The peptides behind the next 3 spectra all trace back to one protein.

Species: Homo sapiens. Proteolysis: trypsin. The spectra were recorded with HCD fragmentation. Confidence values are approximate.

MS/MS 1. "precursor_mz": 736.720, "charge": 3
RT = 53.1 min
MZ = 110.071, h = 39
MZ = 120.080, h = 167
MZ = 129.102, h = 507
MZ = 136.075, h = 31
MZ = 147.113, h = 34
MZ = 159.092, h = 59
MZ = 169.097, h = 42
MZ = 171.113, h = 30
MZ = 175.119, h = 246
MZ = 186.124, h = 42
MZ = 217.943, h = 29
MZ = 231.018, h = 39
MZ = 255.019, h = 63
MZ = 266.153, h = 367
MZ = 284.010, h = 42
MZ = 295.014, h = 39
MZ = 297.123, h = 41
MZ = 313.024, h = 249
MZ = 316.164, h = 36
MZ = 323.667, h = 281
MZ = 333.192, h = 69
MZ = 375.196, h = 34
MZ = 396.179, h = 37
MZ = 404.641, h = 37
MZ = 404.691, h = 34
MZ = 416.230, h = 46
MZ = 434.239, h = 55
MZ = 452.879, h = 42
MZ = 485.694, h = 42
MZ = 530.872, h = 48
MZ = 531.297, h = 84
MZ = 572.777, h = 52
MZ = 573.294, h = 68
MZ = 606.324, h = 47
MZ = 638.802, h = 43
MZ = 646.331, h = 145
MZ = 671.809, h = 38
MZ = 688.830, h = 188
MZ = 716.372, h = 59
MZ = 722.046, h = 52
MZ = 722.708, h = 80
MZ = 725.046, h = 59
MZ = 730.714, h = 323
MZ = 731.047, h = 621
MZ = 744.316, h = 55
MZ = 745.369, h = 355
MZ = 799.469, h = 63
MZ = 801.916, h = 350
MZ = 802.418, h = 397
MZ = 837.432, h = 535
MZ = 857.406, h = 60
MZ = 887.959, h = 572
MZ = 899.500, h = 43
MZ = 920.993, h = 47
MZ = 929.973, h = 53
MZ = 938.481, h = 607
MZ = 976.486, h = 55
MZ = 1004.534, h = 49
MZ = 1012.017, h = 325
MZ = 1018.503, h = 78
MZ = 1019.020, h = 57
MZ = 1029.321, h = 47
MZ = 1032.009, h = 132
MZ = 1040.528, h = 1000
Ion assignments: 120.080: imm(F) | 159.092: imm(W) | 169.097: b2-NH3 | 175.119: y1 | 186.124: b2 | 266.153: y4(2+) | 316.164: b3-NH3 | 323.667: y5(2+) | 333.192: b3 | 375.196: y3 | 416.230: b4-H2O | 434.239: b4 | 531.297: y4 | 572.777: y9-NH3(2+) | 606.324: b6 | 646.331: y5 | 688.830: y11(2+) | 730.714: parent-H2O(3+) | 731.047: parent-NH3(3+) | 745.369: y12(2+) | 801.916: y13(2+) | 802.418: y13(2+) isotope | 837.432: y14(2+) | 857.406: y7-NH3 | 887.959: y15(2+) | 929.973: y16-NH3(2+) | 938.481: y16(2+) | 1012.017: y17(2+) | 1032.009: y18-NH3(2+) | 1040.528: y18(2+)
Top candidate: KGFTTAILTNTWLDDRAER [confident, 99%]

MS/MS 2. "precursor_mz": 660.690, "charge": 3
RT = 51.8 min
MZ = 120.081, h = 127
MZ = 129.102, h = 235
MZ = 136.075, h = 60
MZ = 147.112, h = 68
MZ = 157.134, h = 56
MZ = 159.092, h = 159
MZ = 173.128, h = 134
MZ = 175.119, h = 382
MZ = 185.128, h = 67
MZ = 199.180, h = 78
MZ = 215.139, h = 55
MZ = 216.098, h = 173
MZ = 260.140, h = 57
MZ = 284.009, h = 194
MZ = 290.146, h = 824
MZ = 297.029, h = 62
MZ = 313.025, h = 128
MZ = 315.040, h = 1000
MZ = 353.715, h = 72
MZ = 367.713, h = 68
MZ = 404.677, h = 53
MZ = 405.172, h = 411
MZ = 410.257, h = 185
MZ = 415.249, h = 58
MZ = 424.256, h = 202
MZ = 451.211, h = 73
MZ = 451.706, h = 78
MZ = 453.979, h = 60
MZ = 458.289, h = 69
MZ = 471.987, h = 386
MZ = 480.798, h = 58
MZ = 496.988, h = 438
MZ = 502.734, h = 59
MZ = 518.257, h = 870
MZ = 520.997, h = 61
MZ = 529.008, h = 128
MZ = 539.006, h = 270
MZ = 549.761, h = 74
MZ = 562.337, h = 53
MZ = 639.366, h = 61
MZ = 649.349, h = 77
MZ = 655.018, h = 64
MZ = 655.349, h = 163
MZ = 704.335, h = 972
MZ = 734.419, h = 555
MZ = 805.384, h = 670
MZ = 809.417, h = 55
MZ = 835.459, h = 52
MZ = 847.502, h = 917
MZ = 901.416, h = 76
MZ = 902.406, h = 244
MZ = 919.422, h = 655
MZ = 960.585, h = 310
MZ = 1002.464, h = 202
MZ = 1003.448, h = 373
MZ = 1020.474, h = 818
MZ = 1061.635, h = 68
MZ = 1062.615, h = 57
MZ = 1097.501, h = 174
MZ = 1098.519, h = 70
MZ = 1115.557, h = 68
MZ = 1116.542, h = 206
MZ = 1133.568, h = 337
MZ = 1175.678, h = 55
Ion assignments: 120.081: imm(F) | 129.102: b2(2+) | 157.134: int. AI-CO | 159.092: imm(W) | 175.119: y1 | 185.128: int. AI | 215.139: int. LT | 216.098: int. TN | 290.146: y2 | 367.713: b7(2+) | 405.172: y3 | 415.249: b8-H2O(2+) | 424.256: b8(2+) | 451.211: y7-H2O(2+) | 451.706: y7-NH3(2+) | 480.798: b9(2+) | 518.257: y4 | 562.337: b5 | 655.018: parent-NH3(3+) | 704.335: y5 | 734.419: b7 | 805.384: y6 | 847.502: b8 | 901.416: y7-H2O | 902.406: y7-NH3 | 919.422: y7 | 960.585: b9 | 1002.464: y8-H2O | 1003.448: y8-NH3 | 1020.474: y8 | 1061.635: b10 | 1115.557: y9-H2O | 1133.568: y9 | 1175.678: b11
Top candidate: KKGFTTAILTNTWLDDR [confident, 99%]

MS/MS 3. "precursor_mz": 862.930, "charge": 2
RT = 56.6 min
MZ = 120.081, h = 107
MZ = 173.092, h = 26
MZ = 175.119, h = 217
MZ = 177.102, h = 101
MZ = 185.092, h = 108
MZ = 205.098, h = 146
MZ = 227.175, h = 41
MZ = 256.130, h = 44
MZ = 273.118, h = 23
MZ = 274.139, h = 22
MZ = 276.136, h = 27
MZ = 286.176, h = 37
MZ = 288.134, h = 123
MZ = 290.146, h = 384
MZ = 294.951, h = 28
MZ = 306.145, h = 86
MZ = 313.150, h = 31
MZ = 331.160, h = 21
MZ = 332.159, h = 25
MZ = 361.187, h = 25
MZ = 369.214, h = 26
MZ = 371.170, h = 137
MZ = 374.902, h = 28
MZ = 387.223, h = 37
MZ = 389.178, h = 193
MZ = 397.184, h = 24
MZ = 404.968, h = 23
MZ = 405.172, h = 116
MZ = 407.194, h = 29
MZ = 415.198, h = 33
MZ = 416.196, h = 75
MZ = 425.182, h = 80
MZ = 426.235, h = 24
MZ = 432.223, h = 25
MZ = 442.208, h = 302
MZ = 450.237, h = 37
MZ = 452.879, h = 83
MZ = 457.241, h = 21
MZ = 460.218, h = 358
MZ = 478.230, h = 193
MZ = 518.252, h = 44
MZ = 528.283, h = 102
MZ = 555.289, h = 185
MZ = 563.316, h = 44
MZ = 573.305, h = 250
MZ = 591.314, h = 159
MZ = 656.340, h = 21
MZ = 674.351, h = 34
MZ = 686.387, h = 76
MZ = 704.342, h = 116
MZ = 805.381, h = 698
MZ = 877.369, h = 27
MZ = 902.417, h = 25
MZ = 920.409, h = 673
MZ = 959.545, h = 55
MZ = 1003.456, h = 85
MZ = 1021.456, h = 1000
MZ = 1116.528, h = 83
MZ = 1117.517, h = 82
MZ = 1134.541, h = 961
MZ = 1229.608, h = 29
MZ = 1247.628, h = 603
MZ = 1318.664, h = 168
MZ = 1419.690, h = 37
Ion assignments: 120.081: imm(F) | 173.092: int. TA | 175.119: y1 | 177.102: a2 | 205.098: b2 | 227.175: int. IL | 256.130: int. TTA-H2O | 273.118: y2-NH3 | 274.139: int. TTA | 286.176: int. TAI | 288.134: b3-H2O | 290.146: y2 | 306.145: b3 | 387.223: int. TTAI | 389.178: b4-H2O | 405.172: y3 | 407.194: b4 | 415.198: int. WLD | 450.237: a5 | 460.218: b5-H2O | 478.230: b5 | 518.252: y4 | 563.316: a6 | 573.305: b6-H2O | 591.314: b6 | 686.387: b7-H2O | 704.342: y5 | 805.381: y6 | 920.409: y7 | 1003.456: y8-H2O | 1021.456: y8 | 1116.528: y9-H2O | 1117.517: y9-NH3 | 1134.541: y9 | 1229.608: y10-H2O | 1247.628: y10 | 1318.664: y11
Top candidate: GFTTAILTN[Deamidated]TWLDDR [confident, 99%]

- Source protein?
  Bifunctional epoxide hydrolase 2 (EPHX2, P34913).

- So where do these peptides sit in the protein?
  KKGFTTAILTNTWLDDR (114-130), KGFTTAILTNTWLDDRAER (115-133), GFTTAILTNTWLDDR (116-130).

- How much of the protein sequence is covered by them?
  The protein has 555 residues and they cover 20 of them (4%).